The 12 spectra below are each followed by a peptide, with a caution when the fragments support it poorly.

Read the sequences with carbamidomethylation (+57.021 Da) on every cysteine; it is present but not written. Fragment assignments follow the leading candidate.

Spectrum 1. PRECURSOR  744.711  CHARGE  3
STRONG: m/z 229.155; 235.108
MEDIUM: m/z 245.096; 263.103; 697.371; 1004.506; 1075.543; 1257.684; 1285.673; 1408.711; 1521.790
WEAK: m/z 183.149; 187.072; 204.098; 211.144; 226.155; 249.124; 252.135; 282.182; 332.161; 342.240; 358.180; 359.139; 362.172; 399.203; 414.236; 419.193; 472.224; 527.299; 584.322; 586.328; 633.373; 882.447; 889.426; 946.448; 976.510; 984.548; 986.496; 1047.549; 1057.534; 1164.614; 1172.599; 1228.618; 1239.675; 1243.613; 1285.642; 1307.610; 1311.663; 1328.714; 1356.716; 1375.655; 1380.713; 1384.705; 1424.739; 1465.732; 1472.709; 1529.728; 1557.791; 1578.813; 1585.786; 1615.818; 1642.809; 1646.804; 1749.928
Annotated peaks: 229.155 y2 +PL, 342.240 y3 +L, 586.328 y5 +PM[Oxidation], 263.103 b2 +DF, 362.172 b3 +V, 419.193 b4 +G, 1307.610 b12, 1646.804 b15 +PKN, 211.144 y2-H2O, 1749.928 y16-CH4SO, 976.510 y18-H2O^2, 245.096 b2-H2O, 1243.613 b12-CH4SO, 235.108 a2, 226.155 internal PK, 252.135 internal GPP, 358.180 internal PM[Oxidation]L, 359.139 internal NPM[Oxidation], 399.203 internal GPPF, 472.224 internal NPM[Oxidation]L, 527.299 internal PPFGK, 697.371 internal PKNPM[Oxidation]L
Hits:
1. DFVGPPFGKSM[Oxidation]QPKNPM[Oxidation]LPL [0.90]
Order not fixed by the main ion series: D1-F2, P5-Q12, P13-N15, P16-M17, P19-L20

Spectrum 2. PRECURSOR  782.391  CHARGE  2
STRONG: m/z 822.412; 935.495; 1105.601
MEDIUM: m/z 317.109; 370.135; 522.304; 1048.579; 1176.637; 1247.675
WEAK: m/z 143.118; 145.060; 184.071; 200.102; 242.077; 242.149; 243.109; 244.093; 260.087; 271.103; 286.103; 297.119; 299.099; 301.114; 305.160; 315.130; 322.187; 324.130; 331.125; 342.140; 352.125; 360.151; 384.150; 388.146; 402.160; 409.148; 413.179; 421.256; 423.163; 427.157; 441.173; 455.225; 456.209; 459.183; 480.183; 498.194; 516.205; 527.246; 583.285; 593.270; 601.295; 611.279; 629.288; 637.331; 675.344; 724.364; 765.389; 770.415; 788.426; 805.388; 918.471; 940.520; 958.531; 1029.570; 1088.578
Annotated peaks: 322.187 y2 +RF, 421.256 y3 +V, 522.304 y4 +T, 637.331 y5 +D, 765.389 y6 +Q, 822.412 y7 +G, 935.495 y8 +L, 1048.579 y9 +I, 1105.601 y10 +G, 1176.637 y11 +A, 1247.675 y12 +A, 145.060 b2 +GS, 317.109 b4 +GD, 388.146 b5 +A, 459.183 b6 +A, 516.205 b7 +G, 629.288 b8 +I, 305.160 y2-NH3, 805.388 y7-NH3, 918.471 y8-NH3, 1088.578 y10-NH3, 184.071 b3-H2O, 299.099 b4-H2O, 370.135 b5-H2O, 441.173 b6-H2O, 498.194 b7-H2O, 611.279 b8-H2O, 724.364 b9-H2O, 360.151 a5, 601.295 a8, 200.102 internal AAG, 242.077 internal SGD-H2O, 242.149 internal AGI, 244.093 internal QD, 260.087 internal SGD, 301.114 internal GQD, 315.130 internal GDAA, 331.125 internal SGDA, 402.160 internal GQDT
Hits:
1. GSGDAAGILGQDTVRF [0.99]
Order not fixed by the main ion series: G1-S2, G3-D4, R15-F16

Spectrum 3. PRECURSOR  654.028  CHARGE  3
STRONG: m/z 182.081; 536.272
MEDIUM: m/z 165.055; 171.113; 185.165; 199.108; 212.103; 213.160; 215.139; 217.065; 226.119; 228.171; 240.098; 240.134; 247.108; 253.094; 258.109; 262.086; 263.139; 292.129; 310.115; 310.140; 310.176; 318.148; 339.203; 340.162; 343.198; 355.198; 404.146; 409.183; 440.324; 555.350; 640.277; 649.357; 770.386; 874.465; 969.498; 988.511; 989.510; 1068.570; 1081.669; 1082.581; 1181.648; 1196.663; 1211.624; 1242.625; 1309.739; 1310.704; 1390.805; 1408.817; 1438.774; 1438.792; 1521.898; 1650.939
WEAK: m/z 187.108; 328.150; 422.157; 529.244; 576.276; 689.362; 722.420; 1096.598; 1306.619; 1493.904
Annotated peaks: 182.081 y1 +Y, 310.140 y2 +Q, 874.465 y15^2, 213.160 b2 +LV, 440.324 b4 +KV, 555.350 b5 +D, 1081.669 b10, 1408.817 b13 +PTE, 1521.898 b14 +L, 1650.939 b15 +E, 292.129 y2-H2O, 422.157 y3-NH3, 1390.805 b13-H2O, 185.165 a2, 1493.904 a14, 328.150 internal PTE, 343.198 internal KVD
Hits:
1. LVKVDGKKVNPTELEQY [0.99]
Order not fixed by the main ion series: L1-V2, K3-V4, G6-N10, P11-E13

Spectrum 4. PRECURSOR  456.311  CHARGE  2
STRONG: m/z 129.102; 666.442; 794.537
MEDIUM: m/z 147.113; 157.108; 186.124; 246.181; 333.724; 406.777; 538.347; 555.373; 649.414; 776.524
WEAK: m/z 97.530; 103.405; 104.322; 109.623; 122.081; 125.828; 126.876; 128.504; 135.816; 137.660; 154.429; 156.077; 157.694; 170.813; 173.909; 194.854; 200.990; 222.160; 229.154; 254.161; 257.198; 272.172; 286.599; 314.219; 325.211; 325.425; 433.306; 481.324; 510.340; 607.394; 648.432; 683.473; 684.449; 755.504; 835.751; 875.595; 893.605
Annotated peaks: 246.181 y2 +KV, 254.161 b2 +RP, 481.324 b4 +VK, 538.347 b5 +G, 666.442 b6 +K, 333.724 b6^2, 794.537 b7 +K, 229.154 y2-NH3, 648.432 b6-H2O, 649.414 b6-NH3, 325.211 b6-NH3^2, 776.524 b7-H2O, 186.124 internal KG, 257.198 internal KK, 314.219 internal KGK, 510.340 internal PVKGK
Hits:
1. RPVKGKKV [0.99]
Order not fixed by the main ion series: R1-P2, V3-K4

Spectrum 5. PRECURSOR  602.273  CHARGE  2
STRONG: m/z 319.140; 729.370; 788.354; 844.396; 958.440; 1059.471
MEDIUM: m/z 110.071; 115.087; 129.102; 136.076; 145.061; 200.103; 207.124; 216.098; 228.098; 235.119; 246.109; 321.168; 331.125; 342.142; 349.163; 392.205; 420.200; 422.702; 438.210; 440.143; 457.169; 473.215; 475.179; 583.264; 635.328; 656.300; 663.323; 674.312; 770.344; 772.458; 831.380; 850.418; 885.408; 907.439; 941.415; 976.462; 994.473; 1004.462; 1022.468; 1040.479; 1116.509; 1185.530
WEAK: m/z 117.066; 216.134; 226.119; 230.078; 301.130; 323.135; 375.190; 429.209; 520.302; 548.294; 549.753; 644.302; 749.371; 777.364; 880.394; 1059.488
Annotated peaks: 319.140 y2 +HY, 473.215 y4 +GP, 729.370 y7 +KAG, 844.396 y8 +D, 422.702 y8^2, 958.440 y9 +N, 1059.488 y10 +T, 1116.509 y11 +G, 145.061 b2 +SG, 246.109 b3 +T, 475.179 b5 +ND, 674.312 b7 +KA, 788.354 b9 +GG, 885.408 b10 +P, 1022.468 b11 +H, 301.130 y2-H2O, 941.415 y9-NH3, 549.753 y11-H2O^2, 228.098 b3-H2O, 342.142 b4-H2O, 457.169 b5-H2O, 656.300 b7-H2O, 770.344 b9-H2O, 1004.462 b11-H2O, 117.066 a2, 994.473 a11, 207.124 internal PH-CO, 216.098 internal TN, 230.078 internal ND, 235.119 internal PH, 331.125 internal TND, 349.163 internal GGPH, 429.209 internal NDKA, 110.071 immonium H, 136.076 immonium Y
Hits:
1. SGTNDKAGGPHY [0.99]
Order not fixed by the main ion series: K6-A7

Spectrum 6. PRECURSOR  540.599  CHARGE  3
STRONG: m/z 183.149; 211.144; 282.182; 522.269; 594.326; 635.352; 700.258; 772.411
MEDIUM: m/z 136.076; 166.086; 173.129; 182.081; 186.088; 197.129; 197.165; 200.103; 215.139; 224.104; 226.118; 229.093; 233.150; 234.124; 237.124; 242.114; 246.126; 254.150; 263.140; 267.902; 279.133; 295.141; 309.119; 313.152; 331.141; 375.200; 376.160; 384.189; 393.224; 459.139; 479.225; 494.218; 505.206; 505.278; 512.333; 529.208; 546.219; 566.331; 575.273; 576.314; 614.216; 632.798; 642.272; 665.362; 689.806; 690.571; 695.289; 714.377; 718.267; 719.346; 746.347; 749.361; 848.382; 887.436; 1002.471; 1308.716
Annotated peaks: 166.086 y1 +F, 393.224 y3 +AR, 522.269 y4 +E, 635.352 y5 +L, 772.411 y6 +H, 887.436 y7 +D, 1002.471 y8 +D, 575.273 y9^2 +F, 689.806 y11^2 +DN, 746.347 y12^2 +L, 848.382 b7, 719.346 b12-NH3^2
Hits:
1. KLDNFDDHLEARF [0.99]
Order not fixed by the main ion series: D3-N4, A11-R12

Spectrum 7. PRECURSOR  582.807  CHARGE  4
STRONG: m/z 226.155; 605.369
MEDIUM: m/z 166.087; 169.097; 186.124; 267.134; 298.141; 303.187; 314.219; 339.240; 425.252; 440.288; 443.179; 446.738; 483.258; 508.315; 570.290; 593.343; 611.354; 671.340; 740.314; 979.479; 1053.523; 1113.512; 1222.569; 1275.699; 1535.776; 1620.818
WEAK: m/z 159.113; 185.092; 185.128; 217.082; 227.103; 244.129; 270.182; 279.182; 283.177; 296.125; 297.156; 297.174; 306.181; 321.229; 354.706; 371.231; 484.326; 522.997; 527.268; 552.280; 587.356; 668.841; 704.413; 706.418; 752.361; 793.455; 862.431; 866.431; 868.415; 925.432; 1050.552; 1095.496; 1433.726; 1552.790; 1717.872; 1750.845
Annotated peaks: 166.087 y1 +F, 267.134 y2 +T, 508.315 y4 +KL, 605.369 y5 +P, 303.187 y5^2, 706.418 y6 +T, 793.455 y7 +S, 1050.552 y10 +AAD, 1275.699 y12 +PK, 1620.818 y15 +SEE, 1717.872 y16 +P, 186.124 b2 +GK, 314.219 b3 +K, 611.354 b6 +PAE, 306.181 b6^2, 354.706 b7^2 +P, 1053.523 b10 +SEE, 527.268 b10^2, 1535.776 b15, 862.431 b17^2 +ST, 587.356 y5-H2O, 169.097 b2-NH3, 593.343 b6-H2O, 297.174 b6-H2O^2, 185.092 internal PS, 217.082 internal SE, 226.155 internal KP, 227.103 internal EP, 298.141 internal PAE, 339.240 internal PKL, 440.288 internal TPKL, 443.179 internal EPSE, 483.258 internal PKAAD, 570.290 internal PKAADS
Hits:
1. GKKPAEPSEEPKAADSTPKLTF [0.99]
Order not fixed by the main ion series: G1-K2, P4-E6, S8-E10, P11-K12, A13-D15, K19-L20

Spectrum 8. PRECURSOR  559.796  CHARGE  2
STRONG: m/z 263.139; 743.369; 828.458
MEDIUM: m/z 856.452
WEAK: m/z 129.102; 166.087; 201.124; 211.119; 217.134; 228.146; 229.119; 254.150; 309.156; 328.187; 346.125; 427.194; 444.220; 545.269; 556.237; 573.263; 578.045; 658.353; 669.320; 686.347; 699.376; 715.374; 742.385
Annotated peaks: 166.087 y1 +F, 263.139 y2 +P, 228.146 b2 +AR, 444.220 b4 +TD, 573.263 b5 +E, 686.347 b6 +I, 743.369 b7 +G, 856.452 b8 +I, 211.119 b2-NH3, 427.194 b4-NH3, 556.237 b5-NH3, 669.320 b6-NH3, 545.269 a5, 658.353 a6, 715.374 a7, 828.458 a8, 346.125 internal TDE
Hits:
1. ARTDEIGIPF [0.99]
Order not fixed by the main ion series: A1-R2, T3-D4

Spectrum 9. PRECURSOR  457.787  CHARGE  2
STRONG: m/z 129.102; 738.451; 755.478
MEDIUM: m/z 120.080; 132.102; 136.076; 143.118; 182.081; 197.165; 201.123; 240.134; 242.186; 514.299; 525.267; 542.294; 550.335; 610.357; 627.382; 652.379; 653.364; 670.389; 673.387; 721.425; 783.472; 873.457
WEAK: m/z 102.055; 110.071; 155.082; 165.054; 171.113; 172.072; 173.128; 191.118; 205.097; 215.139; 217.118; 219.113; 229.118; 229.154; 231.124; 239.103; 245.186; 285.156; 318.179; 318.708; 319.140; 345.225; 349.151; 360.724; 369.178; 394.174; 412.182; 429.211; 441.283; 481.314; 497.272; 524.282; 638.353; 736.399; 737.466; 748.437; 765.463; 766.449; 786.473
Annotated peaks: 132.102 y1 +L, 245.186 y2 +I, 673.387 y6, 786.473 y7 +I, 242.186 b2 +KI, 542.294 b5 +NGE, 670.389 b6 +K, 783.472 b7 +I, 524.282 b5-H2O, 525.267 b5-NH3, 652.379 b6-H2O, 653.364 b6-NH3, 765.463 b7-H2O, 766.449 b7-NH3, 514.299 a5, 755.478 a7, 285.156 internal ING, 429.211 internal NGEK, 102.055 immonium E
Hits:
1. KINGEKIL [0.55]
2. KLKENGLL [0.30]
More than one sequence is compatible with the scan.

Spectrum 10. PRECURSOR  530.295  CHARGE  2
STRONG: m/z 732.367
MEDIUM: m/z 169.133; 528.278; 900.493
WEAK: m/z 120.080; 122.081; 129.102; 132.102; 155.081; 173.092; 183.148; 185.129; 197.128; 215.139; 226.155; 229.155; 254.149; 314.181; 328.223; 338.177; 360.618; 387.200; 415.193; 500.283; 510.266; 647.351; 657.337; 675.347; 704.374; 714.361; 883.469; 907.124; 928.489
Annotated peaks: 132.102 y1 +L, 328.223 y3 +PV, 415.193 b3 +REE, 528.278 b4 +I, 675.347 b5 +F, 338.177 b5^2, 732.367 b6 +G, 928.489 b8 +PV, 510.266 b4-H2O, 657.337 b5-H2O, 714.361 b6-H2O, 387.200 a3, 500.283 a4, 647.351 a5, 704.374 a6, 900.493 a8, 155.081 internal GP, 169.133 internal PV-CO, 197.128 internal PV, 254.149 internal GPV, 120.080 immonium F
Hits:
1. REEIFGPVL [0.98]
Order not fixed by the main ion series: R1-E3, P7-V8

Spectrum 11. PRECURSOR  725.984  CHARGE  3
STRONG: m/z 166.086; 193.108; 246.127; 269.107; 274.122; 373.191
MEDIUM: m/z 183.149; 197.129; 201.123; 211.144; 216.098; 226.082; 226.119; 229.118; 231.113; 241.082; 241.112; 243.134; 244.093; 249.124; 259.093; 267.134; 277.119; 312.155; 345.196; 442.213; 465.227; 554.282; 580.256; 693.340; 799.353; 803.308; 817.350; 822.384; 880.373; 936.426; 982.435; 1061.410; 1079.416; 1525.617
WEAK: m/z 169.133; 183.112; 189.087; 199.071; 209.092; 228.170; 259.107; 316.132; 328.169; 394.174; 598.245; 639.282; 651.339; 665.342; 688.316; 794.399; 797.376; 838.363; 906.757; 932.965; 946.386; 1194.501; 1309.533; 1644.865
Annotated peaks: 166.086 y1 +F, 651.339 y5, 982.435 y8 +DTD, 269.107 b2 +HM, 465.227 b4 +PV, 580.256 b5 +D, 693.340 b6 +L, 822.384 b7 +E, 936.426 b8 +N, 1194.501 b10 +EE, 1309.533 b11 +D, 1525.617 b13 +TD, 277.119 y2-H2O, 241.112 a2, 665.342 a6, 312.155 internal PVD, 328.169 internal MPV, 554.282 internal PVDLE
Hits:
1. HMPVDLENEEDTDKVEEF [0.99]
Order not fixed by the main ion series: H1-M2, P3-V4, T12-D13, K14-E17

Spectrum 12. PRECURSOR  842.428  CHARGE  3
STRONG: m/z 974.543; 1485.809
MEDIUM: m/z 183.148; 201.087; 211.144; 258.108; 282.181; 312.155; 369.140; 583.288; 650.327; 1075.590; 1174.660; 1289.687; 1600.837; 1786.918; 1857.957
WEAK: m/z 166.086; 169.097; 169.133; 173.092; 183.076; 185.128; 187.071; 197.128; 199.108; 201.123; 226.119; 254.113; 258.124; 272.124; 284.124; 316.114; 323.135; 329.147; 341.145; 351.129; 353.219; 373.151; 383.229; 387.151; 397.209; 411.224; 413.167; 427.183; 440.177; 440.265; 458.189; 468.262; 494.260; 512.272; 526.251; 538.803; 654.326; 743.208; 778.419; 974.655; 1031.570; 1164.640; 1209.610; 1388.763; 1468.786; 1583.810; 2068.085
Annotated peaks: 166.086 y1 +F, 650.327 y6, 778.419 y7 +K, 974.543 y9 +PV, 1075.590 y10 +T, 1174.660 y11 +V, 1289.687 y12 +D, 1388.763 y13 +V, 1485.809 y14 +P, 1600.837 y15 +D, 1786.918 y16 +W, 1857.957 y17 +A, 2068.085 y19 +PI, 201.087 b2 +EA, 272.124 b3 +A, 387.151 b4 +D, 458.189 b5 +A, 1468.786 y14-NH3, 1583.810 y15-NH3, 183.076 b2-H2O, 254.113 b3-H2O, 369.140 b4-H2O, 440.177 b5-H2O, 173.092 a2, 169.097 internal AP, 169.133 internal PV-CO, 183.148 internal PI-CO, 185.128 internal IA, 187.071 internal AD, 197.128 internal PV, 199.108 internal TP, 201.123 internal VT, 211.144 internal PI, 258.108 internal AAD, 258.124 internal AW, 282.181 internal API, 284.124 internal DAP, 312.155 internal DPV, 329.147 internal AADA, 353.219 internal APIA, 373.151 internal AWD, 397.209 internal DAPI, 411.224 internal PVDV, 427.183 internal DPVD, 468.262 internal PIAW, 512.272 internal PVDVT, 583.288 internal PIAWD
Hits:
1. EAADAPIAWDPVDVTPVKGRDGVF [0.99]
Order not fixed by the main ion series: E1-A2, P6-I7, P16-V17, G19-V23

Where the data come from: Material from Caenorhabditis elegans was analysed. The proteins underwent chymotrypsin digestion.